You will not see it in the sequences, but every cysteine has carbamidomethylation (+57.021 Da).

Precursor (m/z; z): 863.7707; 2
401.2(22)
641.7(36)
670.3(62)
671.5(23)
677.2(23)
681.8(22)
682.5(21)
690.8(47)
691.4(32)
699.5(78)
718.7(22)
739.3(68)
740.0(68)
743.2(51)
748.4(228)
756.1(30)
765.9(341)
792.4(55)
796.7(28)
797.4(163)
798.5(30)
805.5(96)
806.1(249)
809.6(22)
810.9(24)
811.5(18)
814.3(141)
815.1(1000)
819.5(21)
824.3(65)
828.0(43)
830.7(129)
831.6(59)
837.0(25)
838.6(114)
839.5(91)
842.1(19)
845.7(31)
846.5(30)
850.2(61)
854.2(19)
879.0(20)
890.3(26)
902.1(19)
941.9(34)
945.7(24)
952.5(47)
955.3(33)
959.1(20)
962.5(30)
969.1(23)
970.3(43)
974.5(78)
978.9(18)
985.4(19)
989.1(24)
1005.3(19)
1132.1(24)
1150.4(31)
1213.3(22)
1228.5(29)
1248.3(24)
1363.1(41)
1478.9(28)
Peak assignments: 890.3 y7 | 1213.3 y9 | 814.3 y13++ | 401.2 b4 | 670.3 b6 | 952.5 b8 | 1248.3 b10 | 797.4 b13++ | 677.2 y6-H3PO4 | 959.1 y8-H3PO4 | 1228.5 y10-H3PO4 | 805.5 y13-H2O++ | 739.3 b7-H3PO4 | 854.2 b8-H3PO4 | 1150.4 b10-H3PO4 | 690.8 b12-H3PO4++ | 748.4 b13-H3PO4++ | 815.1 p-H3PO4++ | 671.5 b6 isotope
Best match: VGEDIRS[+79.9663]DS[+79.9663]EDDDD
ID confidence: 0.99
Close rivals: none found
Modified residues: phosphorylation on S7 and phosphorylation on S9
Elemental formula: C59H93N17O39P2
Calculated monoisotopic mass: 1725.5292 Da
Share of listed intensity explained: 48%
Bonds covered: 8 of 13
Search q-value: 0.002
Measured neutral mass: 1725.527 Da
Residues the ladder does not order: G2-D4, S9-E10

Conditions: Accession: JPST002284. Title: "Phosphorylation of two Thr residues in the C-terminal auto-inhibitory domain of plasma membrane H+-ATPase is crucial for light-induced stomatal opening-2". Organism: Arabidopsis thaliana. Guard cell protoplasts, TCA precipitation, urea lysis, reduction/alkylation, Lys-C/trypsin digestion, HAMMOC titania phosphopeptide enrichment, nanoLC C18 (80 min gradient), LTQ-Orbitrap DDA. Conditions of this sample: material: guard cell protoplasts; extract: phosphopeptide enrichment (HAMMOC titania). Digested with trypsin. Analysis was carried out on LTQ Orbitrap. Expect fragment mass errors of up to 0.5 m/z.